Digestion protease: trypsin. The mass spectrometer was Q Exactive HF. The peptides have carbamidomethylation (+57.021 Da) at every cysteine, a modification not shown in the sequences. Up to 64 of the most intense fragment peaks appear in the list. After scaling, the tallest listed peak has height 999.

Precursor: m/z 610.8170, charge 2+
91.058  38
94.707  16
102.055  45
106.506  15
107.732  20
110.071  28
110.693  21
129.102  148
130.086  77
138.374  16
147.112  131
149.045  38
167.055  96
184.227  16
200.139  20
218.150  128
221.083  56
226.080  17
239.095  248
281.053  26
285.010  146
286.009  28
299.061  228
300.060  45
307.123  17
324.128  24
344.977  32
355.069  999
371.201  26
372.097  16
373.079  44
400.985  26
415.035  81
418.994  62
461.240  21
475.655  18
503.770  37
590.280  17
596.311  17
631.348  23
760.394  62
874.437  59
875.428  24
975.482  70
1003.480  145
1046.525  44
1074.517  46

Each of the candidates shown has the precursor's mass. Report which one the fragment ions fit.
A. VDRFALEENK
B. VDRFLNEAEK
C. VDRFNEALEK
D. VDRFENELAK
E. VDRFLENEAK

It is E, VDRFLENEAK. Matched b and y ions: 4 for A, 7 for B, 4 for C, 6 for D and 11 for E.

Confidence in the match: 0.99
Peak annotations:
102.055  imm(E)
129.102  y1-H2O+
130.086  y1-NH3+
147.112  y1+
200.139  y2-H2O+
218.150  y2+
371.201  b3+
461.240  y4+
503.770  y8++
590.280  y5+
631.348  b5+
760.394  b6+
874.437  b7+
975.482  a8+
1003.480  b8+
1046.525  a9+
1074.517  b9+